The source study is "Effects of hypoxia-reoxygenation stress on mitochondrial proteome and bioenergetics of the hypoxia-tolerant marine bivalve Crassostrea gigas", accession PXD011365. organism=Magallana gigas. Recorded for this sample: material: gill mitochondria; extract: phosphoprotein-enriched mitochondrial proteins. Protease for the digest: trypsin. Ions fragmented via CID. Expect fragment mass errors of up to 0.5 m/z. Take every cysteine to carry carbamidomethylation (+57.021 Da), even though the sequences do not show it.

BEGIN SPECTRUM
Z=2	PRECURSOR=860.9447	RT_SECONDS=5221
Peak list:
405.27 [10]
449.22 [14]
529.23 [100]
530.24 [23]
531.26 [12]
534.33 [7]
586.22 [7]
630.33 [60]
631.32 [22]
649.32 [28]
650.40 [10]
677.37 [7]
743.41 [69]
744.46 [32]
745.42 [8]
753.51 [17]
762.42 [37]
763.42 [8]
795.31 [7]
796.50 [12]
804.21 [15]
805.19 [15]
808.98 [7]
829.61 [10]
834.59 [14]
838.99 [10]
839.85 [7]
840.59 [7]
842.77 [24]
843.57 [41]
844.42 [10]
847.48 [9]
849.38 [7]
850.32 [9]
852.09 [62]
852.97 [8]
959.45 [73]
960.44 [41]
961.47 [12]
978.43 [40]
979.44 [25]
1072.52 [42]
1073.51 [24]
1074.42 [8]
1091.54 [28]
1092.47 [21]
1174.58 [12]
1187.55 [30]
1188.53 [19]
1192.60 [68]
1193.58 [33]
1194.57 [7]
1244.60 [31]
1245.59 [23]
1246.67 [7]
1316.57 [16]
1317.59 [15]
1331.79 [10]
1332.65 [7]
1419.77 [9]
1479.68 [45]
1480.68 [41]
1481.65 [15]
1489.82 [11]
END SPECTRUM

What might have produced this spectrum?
{"IKYEDITDLTPAEGR": "secure, 99%"}

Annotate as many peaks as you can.
y5+ (529.23); y6+ (630.33); y7+ (743.41); y9+ (959.45); y10+ (1072.52); y11+ (1187.55); y12+ (1316.57); y13+ (1479.68); b3+ (405.27); b4+ (534.33); b5+ (649.32); b6+ (762.42); b8+ (978.43); b9+ (1091.54); b10+ (1192.60); b13+ (1489.82); y8-H2O+ (840.59); y14-H2O++ (795.31); b10-H2O+ (1174.58); parent-H2O++ (852.09); y5+ M+1 (530.24); b5+ M+1 (650.40); y7+ M+1 (744.46); b6+ M+1 (763.42); y9+ M+1 (960.44); b8+ M+1 (979.44); b9+ M+1 (1092.47); y11+ M+1 (1188.53); b10+ M+1 (1193.58); y12+ M+1 (1317.59); y13+ M+1 (1480.68)

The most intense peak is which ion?
It is y5+ at m/z 529.23: the last 5 residues (PAEGR), charge 1+.

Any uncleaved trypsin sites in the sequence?
1, on the C-terminal side of K2.

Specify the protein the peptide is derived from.
Calcium-binding mitochondrial carrier protein Aralar1 (CGI_10018434, K1QSK4), residues 730 to 744; the same sequence is also encoded elsewhere (other genes: 2).

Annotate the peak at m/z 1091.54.
m/z 1091.54 is identified as b9+, representing the first 9 residues (IKYEDITDL), charge 1+.